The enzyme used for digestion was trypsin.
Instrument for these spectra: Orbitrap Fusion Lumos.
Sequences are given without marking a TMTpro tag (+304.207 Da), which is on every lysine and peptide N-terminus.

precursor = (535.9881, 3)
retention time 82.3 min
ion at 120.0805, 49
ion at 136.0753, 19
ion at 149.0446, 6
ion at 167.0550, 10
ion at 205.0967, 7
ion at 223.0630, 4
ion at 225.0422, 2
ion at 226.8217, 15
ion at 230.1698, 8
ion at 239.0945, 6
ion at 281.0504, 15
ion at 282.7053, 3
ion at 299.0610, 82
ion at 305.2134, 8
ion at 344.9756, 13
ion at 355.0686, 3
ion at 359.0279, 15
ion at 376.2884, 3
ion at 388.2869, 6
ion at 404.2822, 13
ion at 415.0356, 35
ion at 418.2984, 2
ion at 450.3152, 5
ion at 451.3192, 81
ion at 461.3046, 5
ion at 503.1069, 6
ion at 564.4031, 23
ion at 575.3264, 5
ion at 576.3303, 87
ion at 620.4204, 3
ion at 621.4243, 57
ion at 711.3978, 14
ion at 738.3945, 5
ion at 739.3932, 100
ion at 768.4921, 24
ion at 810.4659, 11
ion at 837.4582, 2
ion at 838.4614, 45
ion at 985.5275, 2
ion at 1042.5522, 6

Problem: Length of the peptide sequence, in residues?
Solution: Its length is 9 residues.

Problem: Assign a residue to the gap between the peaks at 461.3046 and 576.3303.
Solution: It works out to 115.0257, which fits aspartate (D) (residue mass 115.0269).

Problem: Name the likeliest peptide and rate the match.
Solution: VGDYVFGLK
Chance of being right: 99%

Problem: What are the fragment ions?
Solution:
120.0805 imm(F)
136.0753 imm(Y)
205.0967 internal FG
282.7053 y2²⁺
305.2134 whole tag
376.2884 a1
404.2822 b1
451.3192 y1
461.3046 b2
564.4031 y2
576.3303 b3
621.4243 y3
711.3978 a4
739.3932 b4
768.4921 y4
810.4659 a5
838.4614 b5
985.5275 b6
1042.5522 b7

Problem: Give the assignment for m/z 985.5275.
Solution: m/z 985.5275 is labelled b6, which refers to the first 6 residues (VGDYVF), charge 1+.

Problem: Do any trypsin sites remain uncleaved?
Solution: No missed cleavages.

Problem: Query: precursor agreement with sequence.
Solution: Since the calculated m/z is 535.9881, the error works out to +0.1 ppm.

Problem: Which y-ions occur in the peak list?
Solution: y1, y2, y3 and y4.